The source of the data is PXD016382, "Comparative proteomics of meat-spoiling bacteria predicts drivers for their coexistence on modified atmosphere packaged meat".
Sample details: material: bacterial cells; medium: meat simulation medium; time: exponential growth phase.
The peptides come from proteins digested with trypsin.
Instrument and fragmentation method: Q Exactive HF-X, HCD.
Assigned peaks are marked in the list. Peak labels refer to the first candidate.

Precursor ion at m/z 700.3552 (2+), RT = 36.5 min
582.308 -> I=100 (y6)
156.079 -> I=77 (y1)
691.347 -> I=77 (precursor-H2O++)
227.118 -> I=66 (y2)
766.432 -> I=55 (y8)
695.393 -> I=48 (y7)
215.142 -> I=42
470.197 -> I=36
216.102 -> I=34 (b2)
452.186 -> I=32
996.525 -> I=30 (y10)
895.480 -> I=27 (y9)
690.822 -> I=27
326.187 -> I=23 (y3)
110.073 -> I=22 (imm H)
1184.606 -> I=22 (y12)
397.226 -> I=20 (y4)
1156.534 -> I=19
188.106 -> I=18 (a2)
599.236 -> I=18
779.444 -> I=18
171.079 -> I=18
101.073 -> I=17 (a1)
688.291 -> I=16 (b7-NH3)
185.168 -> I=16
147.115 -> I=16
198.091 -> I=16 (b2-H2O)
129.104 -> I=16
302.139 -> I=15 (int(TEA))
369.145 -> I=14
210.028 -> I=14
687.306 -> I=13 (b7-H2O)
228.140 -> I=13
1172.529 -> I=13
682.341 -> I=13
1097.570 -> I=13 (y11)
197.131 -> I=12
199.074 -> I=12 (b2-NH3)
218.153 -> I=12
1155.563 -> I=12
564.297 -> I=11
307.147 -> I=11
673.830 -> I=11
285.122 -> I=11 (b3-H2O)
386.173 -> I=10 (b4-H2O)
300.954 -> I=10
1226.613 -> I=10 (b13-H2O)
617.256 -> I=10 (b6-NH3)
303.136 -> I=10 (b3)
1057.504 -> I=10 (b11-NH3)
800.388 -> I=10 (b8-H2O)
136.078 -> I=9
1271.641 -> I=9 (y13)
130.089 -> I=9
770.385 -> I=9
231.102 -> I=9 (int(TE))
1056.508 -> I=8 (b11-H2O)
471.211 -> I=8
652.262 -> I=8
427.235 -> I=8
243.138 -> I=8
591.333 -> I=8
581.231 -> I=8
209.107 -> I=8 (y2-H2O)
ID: QSSTTEAIGQAVAH 0.99
PTMs: none
Calculated monoisotopic mass: 1398.6739 Da
Error: +15.7 ppm
Bonds covered: 12 of 13
Taxon: Brochothrix thermosphacta